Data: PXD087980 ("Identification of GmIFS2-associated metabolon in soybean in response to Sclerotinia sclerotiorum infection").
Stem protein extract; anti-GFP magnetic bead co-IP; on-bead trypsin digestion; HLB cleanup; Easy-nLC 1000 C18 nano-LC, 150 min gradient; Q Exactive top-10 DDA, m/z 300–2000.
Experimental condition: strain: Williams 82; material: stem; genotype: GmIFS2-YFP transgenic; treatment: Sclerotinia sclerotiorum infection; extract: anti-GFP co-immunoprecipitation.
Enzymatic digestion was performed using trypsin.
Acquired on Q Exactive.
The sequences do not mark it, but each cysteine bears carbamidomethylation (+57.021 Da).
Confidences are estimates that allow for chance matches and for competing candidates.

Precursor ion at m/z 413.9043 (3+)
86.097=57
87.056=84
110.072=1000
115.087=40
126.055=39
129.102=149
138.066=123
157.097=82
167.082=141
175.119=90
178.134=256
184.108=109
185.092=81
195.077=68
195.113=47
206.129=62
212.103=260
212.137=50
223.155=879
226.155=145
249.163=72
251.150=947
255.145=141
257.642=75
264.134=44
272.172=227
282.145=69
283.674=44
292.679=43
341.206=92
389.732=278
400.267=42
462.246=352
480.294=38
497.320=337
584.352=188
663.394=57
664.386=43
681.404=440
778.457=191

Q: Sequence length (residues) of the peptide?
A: 11 residues long.

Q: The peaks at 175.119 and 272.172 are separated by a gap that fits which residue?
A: Delta = 97.053; match: proline (P) (residue mass 97.053).

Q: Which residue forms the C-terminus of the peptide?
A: Arginine [R].

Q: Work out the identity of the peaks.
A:
175.119 → y1+
272.172 → y2+
400.267 → y3+
497.320 → y4+
249.163 → y4++
584.352 → y5+
292.679 → y5++
681.404 → y6+
341.206 → y6++
778.457 → y7+
389.732 → y7++
251.150 → b2+
462.246 → b4+
255.145 → y2-NH3+
480.294 → y4-NH3+
283.674 → y5-H2O++
663.394 → y6-H2O+
223.155 → a2+
157.097 → int. PS-CO
167.082 → int. PS-H2O
184.108 → int. PN-CO
185.092 → int. PS
195.113 → int. PP
212.103 → int. PN
226.155 → int. PK
264.134 → int. PPS-H2O
282.145 → int. PPS
86.097 → L/I immonium
87.056 → N immonium
110.072 → H immonium

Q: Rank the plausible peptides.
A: HLPNPPSPKPR (0.99)

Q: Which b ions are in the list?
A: b2 and b4.